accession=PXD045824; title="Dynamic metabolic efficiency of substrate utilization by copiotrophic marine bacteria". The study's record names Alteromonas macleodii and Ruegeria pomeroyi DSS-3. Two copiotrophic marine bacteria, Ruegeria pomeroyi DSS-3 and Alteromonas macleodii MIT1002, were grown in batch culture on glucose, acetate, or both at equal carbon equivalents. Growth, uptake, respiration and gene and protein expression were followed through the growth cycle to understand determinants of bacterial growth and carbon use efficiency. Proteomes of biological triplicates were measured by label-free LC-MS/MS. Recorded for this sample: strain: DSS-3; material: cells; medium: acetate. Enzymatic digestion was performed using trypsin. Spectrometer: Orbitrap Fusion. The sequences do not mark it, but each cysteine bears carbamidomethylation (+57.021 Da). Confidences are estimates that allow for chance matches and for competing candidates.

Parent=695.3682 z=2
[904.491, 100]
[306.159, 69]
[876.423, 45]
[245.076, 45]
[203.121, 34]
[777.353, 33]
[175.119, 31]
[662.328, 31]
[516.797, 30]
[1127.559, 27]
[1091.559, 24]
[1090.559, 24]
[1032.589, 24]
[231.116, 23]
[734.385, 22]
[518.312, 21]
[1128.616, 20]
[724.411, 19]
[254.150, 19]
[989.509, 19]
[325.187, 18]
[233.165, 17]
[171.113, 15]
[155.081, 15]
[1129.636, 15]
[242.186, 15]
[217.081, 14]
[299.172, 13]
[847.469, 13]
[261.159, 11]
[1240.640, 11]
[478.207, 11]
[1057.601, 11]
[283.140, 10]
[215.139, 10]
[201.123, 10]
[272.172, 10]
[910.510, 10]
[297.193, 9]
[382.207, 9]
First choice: DELKGLTDVLMR
How sure: strong
Molecular formula: C59H104N16O20S
Theoretical neutral mass: 1388.7334 Da
Intensity explained: 43%
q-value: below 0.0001
From protein: Aminotransferase (aspC-2, Q5LTZ6)
Species: Ruegeria pomeroyi
Observed mass: 1388.722 Da
Order taken from the database: D1-E2, T7-D8, V9-L10
Annotation: [(175.119, "y1"), (306.159, "y2"), (518.312, "y4"), (734.385, "y6"), (847.469, "y7"), (904.491, "y8"), (1032.589, "y9"), (516.797, "y9^2+"), (245.076, "b2"), (217.081, "a2"), (215.139, "int LT"), (242.186, "int LK")]
Likely also present: VAQTLVDALGDMR [z=2] - b2 171.113, b3 299.172, y4 478.207, y6 662.328, y7 777.353, y8 876.423, y9 989.509, y10 1090.559